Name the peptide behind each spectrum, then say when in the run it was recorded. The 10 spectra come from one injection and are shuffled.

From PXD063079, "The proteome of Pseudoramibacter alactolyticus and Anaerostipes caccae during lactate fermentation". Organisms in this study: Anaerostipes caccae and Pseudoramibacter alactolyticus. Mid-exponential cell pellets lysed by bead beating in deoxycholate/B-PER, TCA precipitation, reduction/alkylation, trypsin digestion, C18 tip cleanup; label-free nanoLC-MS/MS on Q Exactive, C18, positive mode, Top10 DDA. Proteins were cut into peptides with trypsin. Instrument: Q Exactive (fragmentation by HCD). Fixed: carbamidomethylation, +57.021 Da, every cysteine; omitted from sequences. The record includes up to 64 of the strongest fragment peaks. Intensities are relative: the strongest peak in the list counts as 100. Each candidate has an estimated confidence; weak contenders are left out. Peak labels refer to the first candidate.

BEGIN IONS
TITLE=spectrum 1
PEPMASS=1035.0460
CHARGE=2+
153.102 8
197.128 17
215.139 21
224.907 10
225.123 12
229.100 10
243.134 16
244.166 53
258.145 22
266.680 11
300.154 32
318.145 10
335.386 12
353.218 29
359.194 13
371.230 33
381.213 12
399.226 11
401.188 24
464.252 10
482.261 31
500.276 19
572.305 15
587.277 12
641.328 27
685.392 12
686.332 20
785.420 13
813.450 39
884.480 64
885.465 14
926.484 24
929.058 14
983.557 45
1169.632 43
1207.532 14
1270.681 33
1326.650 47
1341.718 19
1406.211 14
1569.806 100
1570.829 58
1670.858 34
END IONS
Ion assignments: 215.139 (a2) | 225.123 (b2-H2O) | 229.100 (int PM) | 243.134 (b2) | 244.166 (y2) | 258.145 (int GVT) | 300.154 (b3) | 359.194 (y3) | 371.230 (a4) | 381.213 (b4-H2O) | 399.226 (b4) | 401.188 (int TPMA) | 482.261 (b5-H2O) | 500.276 (b5) | 572.305 (y6) | 685.392 (y7) | 686.332 (int PMATWV) | 785.420 (y16^2) | 813.450 (y9) | 884.480 (y10) | 885.465 (y18^2) | 983.557 (y11) | 1169.632 (y12) | 1270.681 (y13) | 1341.718 (y14) | 1569.806 (y16) | 1670.858 (y17)
Top candidate: ELGVTPMATWVAGALGGVDPK (high, 99%)
RT (min): 67.2

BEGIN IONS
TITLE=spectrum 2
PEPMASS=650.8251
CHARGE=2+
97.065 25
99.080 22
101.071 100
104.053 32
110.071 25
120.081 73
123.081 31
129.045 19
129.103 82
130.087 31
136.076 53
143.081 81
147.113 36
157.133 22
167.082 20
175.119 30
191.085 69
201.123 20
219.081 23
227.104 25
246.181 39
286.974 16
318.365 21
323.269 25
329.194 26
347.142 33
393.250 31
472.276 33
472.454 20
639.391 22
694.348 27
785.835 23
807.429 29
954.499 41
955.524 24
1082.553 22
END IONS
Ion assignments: 101.071 (immonium Q) | 104.053 (immonium M) | 120.081 (immonium F) | 129.103 (y1-H2O) | 130.087 (y1-NH3) | 147.113 (y1) | 191.085 (a2) | 219.081 (b2) | 246.181 (y2) | 347.142 (b3) | 393.250 (y3) | 694.348 (y5) | 807.429 (y6) | 954.499 (y7) | 1082.553 (y8)
Top candidate: SMQFLDWFVK (high, 99%)
RT (min): 62.8

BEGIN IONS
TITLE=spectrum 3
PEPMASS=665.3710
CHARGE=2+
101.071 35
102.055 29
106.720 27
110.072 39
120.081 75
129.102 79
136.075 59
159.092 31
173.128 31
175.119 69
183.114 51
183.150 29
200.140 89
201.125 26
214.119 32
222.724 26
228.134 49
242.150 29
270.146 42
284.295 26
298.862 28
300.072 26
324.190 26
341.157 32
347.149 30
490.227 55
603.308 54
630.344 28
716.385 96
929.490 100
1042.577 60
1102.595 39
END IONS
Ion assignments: 102.055 (immonium E) | 175.119 (y1) | 270.146 (b3-H2O) | 490.227 (y4) | 603.308 (y5) | 716.385 (y6) | 929.490 (y8) | 1042.577 (y9)
Top candidate: SSILNVLLGEER (high, 99%)
RT (min): 57.0

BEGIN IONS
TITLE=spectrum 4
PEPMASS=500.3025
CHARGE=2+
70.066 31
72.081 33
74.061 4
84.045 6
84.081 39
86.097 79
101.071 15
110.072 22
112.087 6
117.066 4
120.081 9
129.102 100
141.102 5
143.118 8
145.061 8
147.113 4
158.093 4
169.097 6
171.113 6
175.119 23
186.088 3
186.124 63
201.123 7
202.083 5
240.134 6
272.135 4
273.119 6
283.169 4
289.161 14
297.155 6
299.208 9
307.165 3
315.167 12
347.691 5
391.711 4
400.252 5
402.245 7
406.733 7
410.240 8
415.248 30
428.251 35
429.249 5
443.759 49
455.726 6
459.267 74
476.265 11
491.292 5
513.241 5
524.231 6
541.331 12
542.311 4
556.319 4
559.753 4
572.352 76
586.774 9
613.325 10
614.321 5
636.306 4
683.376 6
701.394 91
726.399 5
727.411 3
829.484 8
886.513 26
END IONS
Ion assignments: 84.045 (immonium E-H2O) | 84.081 (immonium K-NH3) | 86.097 (immonium L/I) | 112.087 (immonium R-NH3) | 143.118 (a2) | 158.093 (y1-NH3) | 171.113 (b2) | 175.119 (y1) | 186.124 (int GK) | 272.135 (y3-NH3) | 289.161 (y3) | 297.155 (int GKE-H2O) | 299.208 (b3) | 315.167 (int GKE) | 400.252 (a4) | 402.245 (y4) | 406.733 (y8-NH3^2) | 410.240 (b4-H2O) | 415.248 (y8^2) | 428.251 (b4) | 443.759 (y9^2) | 459.267 (y5) | 491.292 (p-H2O^2) | 541.331 (b5) | 572.352 (y6) | 701.394 (y7) | 829.484 (y8) | 886.513 (y9)
Top candidate: IGKEIGLGGR (high, 99%)
RT (min): 18.1

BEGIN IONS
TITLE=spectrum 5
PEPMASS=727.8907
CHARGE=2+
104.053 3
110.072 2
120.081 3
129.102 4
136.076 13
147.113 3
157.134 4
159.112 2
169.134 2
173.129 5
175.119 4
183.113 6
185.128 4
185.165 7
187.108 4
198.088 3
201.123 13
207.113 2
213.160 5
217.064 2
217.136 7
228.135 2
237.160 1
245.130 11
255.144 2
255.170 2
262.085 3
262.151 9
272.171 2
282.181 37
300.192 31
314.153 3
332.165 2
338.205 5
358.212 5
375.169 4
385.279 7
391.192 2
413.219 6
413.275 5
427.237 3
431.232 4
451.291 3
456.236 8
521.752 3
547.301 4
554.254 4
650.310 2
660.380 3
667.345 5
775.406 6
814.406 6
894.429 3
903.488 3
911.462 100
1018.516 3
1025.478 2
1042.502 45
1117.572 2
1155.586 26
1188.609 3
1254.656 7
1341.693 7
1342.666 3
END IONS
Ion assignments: 104.053 (immonium M) | 120.081 (immonium F) | 136.076 (immonium Y) | 159.112 (int SV-CO) | 173.129 (a2) | 175.119 (y1) | 183.113 (b2-H2O) | 185.165 (int VI-CO) | 187.108 (int SV) | 201.123 (b2) | 213.160 (int VI) | 217.136 (int IM-CO) | 245.130 (int IM) | 262.151 (y2) | 282.181 (b3-H2O) | 300.192 (b3) | 358.212 (int PFL) | 385.279 (a4) | 391.192 (y3) | 413.275 (b4) | 431.232 (int SVIM) | 456.236 (y7^2) | 521.752 (y8^2) | 554.254 (y4) | 650.310 (y5-NH3) | 667.345 (y5) | 814.406 (y6) | 894.429 (y7-NH3) | 911.462 (y7) | 1025.478 (y8-NH3) | 1042.502 (y8) | 1155.586 (y9) | 1254.656 (y10) | 1341.693 (y11)
Top candidate: ISVIMPFLYESR (high, 99%)
RT (min): 56.9

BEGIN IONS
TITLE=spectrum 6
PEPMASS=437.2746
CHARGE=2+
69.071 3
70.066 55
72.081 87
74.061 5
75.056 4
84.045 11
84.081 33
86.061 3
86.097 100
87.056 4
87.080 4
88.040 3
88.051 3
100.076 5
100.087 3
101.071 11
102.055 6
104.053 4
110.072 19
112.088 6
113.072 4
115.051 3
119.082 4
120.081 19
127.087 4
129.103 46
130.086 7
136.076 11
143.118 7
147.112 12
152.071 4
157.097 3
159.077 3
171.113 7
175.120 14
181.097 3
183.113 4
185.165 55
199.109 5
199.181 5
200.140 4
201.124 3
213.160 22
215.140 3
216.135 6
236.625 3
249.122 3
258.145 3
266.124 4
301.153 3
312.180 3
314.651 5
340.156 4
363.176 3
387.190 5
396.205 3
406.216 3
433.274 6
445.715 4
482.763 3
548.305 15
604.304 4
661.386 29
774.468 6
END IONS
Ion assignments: 72.081 (immonium V) | 84.081 (immonium K-NH3) | 86.097 (immonium L/I) | 88.040 (immonium D) | 129.103 (y1-H2O) | 130.086 (y1-NH3) | 147.112 (y1) | 159.077 (int AS) | 185.165 (a2) | 213.160 (b2) | 216.135 (int SK) | 433.274 (y4) | 548.305 (y5) | 661.386 (y6) | 774.468 (y7)
Top candidate: VLLDASKK (high, 98%)
RT (min): 16.4

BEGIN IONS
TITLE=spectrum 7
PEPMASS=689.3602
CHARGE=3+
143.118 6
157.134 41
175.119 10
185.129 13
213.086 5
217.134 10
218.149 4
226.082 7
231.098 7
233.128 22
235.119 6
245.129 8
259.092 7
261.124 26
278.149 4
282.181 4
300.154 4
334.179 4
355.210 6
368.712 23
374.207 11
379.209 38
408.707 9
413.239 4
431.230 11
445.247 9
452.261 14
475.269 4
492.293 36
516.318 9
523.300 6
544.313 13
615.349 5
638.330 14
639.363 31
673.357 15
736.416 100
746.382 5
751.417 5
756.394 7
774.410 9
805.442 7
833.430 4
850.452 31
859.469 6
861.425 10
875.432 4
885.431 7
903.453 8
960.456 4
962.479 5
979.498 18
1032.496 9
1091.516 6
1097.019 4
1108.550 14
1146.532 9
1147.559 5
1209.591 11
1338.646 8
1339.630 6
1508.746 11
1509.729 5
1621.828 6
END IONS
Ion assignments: 157.134 (a2) | 175.119 (y1) | 185.129 (b2) | 213.086 (int ET-H2O) | 217.134 (int PF-CO) | 231.098 (int ET) | 233.128 (int PY-CO) | 245.129 (int PF) | 259.092 (int EE) | 261.124 (int PY) | 282.181 (b3) | 300.154 (int GLE) | 334.179 (int YLG) | 368.712 (y6^2) | 374.207 (int LPY) | 379.209 (y3) | 413.239 (int LGLE) | 431.230 (int PYLG) | 445.247 (b4) | 475.269 (y4-NH3) | 492.293 (y4) | 544.313 (int PYLGL) | 615.349 (b6) | 639.363 (y5) | 673.357 (int PYLGLE) | 736.416 (y6) | 833.430 (y7-NH3) | 850.452 (y7) | 962.479 (y8-NH3) | 979.498 (y8) | 1091.516 (y9-NH3) | 1108.550 (y9) | 1209.591 (y10) | 1338.646 (y11) | 1508.746 (y13) | 1621.828 (y14)
Top candidate: ALPYLGLETEENPFLGFR (high, 99%)
RT (min): 64.6

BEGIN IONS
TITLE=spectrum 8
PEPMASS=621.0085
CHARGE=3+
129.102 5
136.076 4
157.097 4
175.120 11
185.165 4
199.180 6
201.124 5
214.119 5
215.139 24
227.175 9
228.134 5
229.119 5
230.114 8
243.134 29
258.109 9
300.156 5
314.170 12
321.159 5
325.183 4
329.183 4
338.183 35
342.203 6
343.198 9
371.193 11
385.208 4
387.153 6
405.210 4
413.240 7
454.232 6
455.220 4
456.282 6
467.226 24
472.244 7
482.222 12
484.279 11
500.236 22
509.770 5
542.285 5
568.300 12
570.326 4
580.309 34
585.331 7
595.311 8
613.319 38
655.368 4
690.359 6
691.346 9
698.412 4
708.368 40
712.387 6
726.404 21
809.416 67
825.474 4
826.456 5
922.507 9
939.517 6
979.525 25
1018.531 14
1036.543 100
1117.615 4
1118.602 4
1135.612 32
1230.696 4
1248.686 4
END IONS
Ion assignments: 129.102 (int VG-CO) | 136.076 (immonium Y) | 157.097 (int VG) | 175.120 (y1) | 199.180 (int IL-CO) | 201.124 (int DI-CO) | 214.119 (int VGG) | 215.139 (a2) | 227.175 (int IL) | 228.134 (int GGL) | 229.119 (int DI) | 230.114 (int TQ) | 243.134 (b2) | 258.109 (int AAD) | 300.156 (int ADI) | 314.170 (b3) | 321.159 (y2-NH3) | 329.183 (int GGLT) | 338.183 (y2) | 342.203 (int DIL) | 343.198 (int LTQ) | 371.193 (int QLE) | 385.208 (b4) | 387.153 (int EAAD) | 405.210 (y6^2) | 413.240 (int ADIL) | 456.282 (int LTQL) | 467.226 (y3) | 472.244 (a5) | 482.222 (b5-H2O) | 500.236 (b5) | 509.770 (y9-H2O^2) | 580.309 (y4) | 595.311 (b6-H2O) | 613.319 (b6) | 690.359 (y5-H2O) | 691.346 (y5-NH3) | 698.412 (a7) | 708.368 (y5) | 726.404 (b7) | 809.416 (y6) | 825.474 (b8) | 922.507 (y7) | 939.517 (b10) | 979.525 (y8) | 1018.531 (y9-H2O) | 1036.543 (y9) | 1135.612 (y10) | 1230.696 (y11-H2O) | 1248.686 (y11)
Top candidate: LEAADILVGGLTQLEYR (high, 99%)
RT (min): 65.0

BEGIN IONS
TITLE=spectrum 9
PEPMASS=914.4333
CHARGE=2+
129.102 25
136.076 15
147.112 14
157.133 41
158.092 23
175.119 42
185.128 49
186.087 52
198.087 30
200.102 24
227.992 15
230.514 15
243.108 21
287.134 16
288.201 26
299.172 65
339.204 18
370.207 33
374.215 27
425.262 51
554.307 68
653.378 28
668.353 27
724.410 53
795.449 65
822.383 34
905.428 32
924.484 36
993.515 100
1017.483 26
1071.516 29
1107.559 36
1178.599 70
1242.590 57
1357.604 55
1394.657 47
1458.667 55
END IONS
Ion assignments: 157.133 (a2) | 158.092 (y1-NH3) | 175.119 (y1) | 185.128 (b2) | 186.087 (int NA) | 287.134 (int NAT) | 288.201 (y2) | 299.172 (b3) | 370.207 (b4) | 425.262 (y3) | 554.307 (y4) | 653.378 (y5) | 724.410 (y6) | 795.449 (y7) | 822.383 (y15^2) | 905.428 (p-H2O^2) | 924.484 (y8) | 1071.516 (y9) | 1178.599 (y11-CH4SO) | 1242.590 (y11) | 1357.604 (y12) | 1394.657 (y13-CH4SO) | 1458.667 (y13)
Top candidate: ALNATDGNM[Oxidation]EAAVEHLR (fairly high, 90%)
RT (min): 35.9

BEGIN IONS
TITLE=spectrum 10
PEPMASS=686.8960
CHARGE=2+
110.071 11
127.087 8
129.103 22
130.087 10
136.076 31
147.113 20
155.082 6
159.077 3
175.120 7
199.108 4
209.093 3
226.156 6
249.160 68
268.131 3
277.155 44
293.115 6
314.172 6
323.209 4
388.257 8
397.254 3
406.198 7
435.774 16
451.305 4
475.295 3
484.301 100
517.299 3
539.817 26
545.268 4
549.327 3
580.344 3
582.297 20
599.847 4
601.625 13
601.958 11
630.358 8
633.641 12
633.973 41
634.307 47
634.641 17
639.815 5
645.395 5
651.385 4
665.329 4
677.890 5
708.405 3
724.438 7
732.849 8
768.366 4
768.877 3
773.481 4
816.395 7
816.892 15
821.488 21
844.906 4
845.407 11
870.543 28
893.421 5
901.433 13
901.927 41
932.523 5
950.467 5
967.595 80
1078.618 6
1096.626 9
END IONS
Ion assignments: 129.103 (y1-H2O) | 130.087 (y1-NH3) | 136.076 (immonium Y) | 147.113 (y1) | 226.156 (int PK) | 249.160 (a2) | 277.155 (b2) | 293.115 (int YE) | 323.209 (int PPK) | 388.257 (y4) | 406.198 (b3) | 435.774 (y8^2) | 451.305 (int PPKK) | 475.295 (y9-H2O^2) | 484.301 (y9^2) | 517.299 (y5) | 539.817 (y10-H2O^2) | 580.344 (int PPKKE) | 582.297 (b5-H2O) | 630.358 (y11^2) | 645.395 (y6) | 651.385 (int PPKKEA) | 677.890 (p-H2O^2) | 870.543 (y8) | 967.595 (y9) | 1078.618 (y10-H2O)
Top candidate: LYEPPKKEAGIK (high, 99%)
RT (min): 16.7